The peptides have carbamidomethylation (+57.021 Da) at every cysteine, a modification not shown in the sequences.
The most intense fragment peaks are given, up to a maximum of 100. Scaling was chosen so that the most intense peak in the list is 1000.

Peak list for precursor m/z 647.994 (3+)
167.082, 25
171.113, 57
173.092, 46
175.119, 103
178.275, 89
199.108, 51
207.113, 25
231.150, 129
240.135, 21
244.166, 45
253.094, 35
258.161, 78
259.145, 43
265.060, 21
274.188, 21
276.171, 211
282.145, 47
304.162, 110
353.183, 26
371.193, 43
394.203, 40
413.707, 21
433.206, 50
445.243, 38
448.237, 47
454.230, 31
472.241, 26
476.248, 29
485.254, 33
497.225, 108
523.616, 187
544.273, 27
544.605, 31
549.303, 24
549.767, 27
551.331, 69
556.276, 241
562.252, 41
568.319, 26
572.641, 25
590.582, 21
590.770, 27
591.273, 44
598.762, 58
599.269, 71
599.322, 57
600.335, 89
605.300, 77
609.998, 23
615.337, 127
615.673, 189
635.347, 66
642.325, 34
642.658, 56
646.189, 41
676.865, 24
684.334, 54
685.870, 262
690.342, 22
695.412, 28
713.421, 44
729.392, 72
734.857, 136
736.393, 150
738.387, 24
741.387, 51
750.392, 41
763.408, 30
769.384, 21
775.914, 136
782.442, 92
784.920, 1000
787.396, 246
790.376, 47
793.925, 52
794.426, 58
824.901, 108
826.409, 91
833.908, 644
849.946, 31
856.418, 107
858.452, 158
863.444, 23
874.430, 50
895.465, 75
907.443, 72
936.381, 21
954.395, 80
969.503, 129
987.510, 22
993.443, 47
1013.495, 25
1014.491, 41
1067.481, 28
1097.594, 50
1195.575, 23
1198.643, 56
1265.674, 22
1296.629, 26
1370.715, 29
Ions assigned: 175.119 y1 | 304.162 y2 | 433.206 y3 | 562.252 y4 | 690.342 y5 | 787.396 y6 | 394.203 y6^2+ | 954.395 y7 | 1067.481 y8 | 1195.575 y9 | 1296.629 y10 | 684.334 y11^2+ | 734.857 y12^2+ | 833.908 y14^2+ | 556.276 y14^3+ | 907.443 y15^2+ | 605.300 y15^3+ | 276.171 b2 | 769.384 y6-H2O | 856.418 y7-H3PO4 | 936.381 y7-H2O | 969.503 y8-H3PO4 | 485.254 y8-H3PO4^2+ | 1097.594 y9-H3PO4 | 549.303 y9-H3PO4^2+ | 1198.643 y10-H3PO4 | 635.347 y11-H3PO4^2+ | 685.870 y12-H3PO4^2+ | 736.393 y13-H3PO4^2+ | 784.920 y14-H3PO4^2+ | 824.901 y14-H2O^2+ | 258.161 b2-H2O | 259.145 b2-NH3 | 729.392 b7-H2O | 615.337 p-H3PO4^3+ | 642.325 p-NH3^3+ | 171.113 int. PT-CO | 173.092 int. TA | 199.108 int. PT | 265.060 int. S[Phospho]P | 371.193 int. PTTA | 472.241 int. PTTAT | 600.335 int. PTTATK | 615.673 p-H3PO4^3+ iso1 | 642.658 p-NH3^3+ iso1
Proposed peptides: {"KFPTTATKIS[Phospho]PKEEER": "confident"}
Backbone bonds with an ion: 14 of 15
Measured neutral mass: 1940.960 Da
Stretches of unproven order: P3-T4

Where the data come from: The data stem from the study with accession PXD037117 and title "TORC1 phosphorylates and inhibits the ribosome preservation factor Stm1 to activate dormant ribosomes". Species listed for the study: Saccharomyces cerevisiae and Homo sapiens. Sample details: extract: phosphopeptides (Fe(III)-IMAC enrichment). Instrument of acquisition: Orbitrap Fusion Lumos.